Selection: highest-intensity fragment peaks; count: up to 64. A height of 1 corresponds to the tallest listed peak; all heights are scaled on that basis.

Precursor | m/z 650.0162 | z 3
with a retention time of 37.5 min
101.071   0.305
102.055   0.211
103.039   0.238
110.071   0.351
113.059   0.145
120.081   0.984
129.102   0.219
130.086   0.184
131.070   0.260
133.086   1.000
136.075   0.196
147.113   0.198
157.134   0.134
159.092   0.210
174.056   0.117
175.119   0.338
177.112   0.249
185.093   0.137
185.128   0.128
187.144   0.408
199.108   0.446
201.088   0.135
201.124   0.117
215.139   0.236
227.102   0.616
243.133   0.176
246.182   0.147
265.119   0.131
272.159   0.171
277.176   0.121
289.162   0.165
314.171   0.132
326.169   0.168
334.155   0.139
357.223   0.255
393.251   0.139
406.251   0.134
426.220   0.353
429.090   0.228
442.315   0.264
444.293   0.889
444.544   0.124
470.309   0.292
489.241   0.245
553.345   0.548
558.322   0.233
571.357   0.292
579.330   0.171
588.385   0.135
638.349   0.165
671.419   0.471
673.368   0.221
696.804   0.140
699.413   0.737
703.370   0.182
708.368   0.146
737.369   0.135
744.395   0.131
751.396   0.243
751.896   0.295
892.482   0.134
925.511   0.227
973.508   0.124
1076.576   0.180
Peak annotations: immonium Q (101.071), immonium E (102.055), immonium F (120.081), y1-H2O (129.102), y1-NH3 (130.086), y1 (147.113), immonium W (159.092), y2 (246.182), b5-H2O(2+) (277.176), int ALE (314.171), b3 (357.223), y3 (393.251), a4 (442.315), b4 (470.309), b5-H2O (553.345), b5 (571.357), y4 (579.330), a6 (671.419), b6 (699.413), y5 (708.368), y7 (892.482), b8 (925.511)
Peptide: RLSLTQPEMALEWFVK, confident, 99%
Modified residues: none
Theoretical neutral mass: 1947.0288 Da
Error: -1.0 ppm
Matched intensity: 38%
Cleavages seen: 11 of 15
Neutral mass: 1947.027 Da
Residues whose order the peaks leave open: R1-S3, P7-E8, A10-L11

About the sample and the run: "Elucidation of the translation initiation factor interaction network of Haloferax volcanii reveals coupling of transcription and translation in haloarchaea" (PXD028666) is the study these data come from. Origin (species): Haloferax volcanii. Nickel-chelating Sepharose affinity eluates dialyzed, trypsin digested, C18 desalted; nanoLC on 50 cm C18 column, Orbitrap Velos Pro, data-dependent CID or HCD MS/MS; Proteome Discoverer SEQUEST search. Sample details: material: cytoplasmic extract, nickel affinity eluate; extract: His6-tag co-affinity isolation, tryptic digest. The enzyme used for digestion was trypsin. Instrument = LTQ Orbitrap Velos; fragmentation = HCD.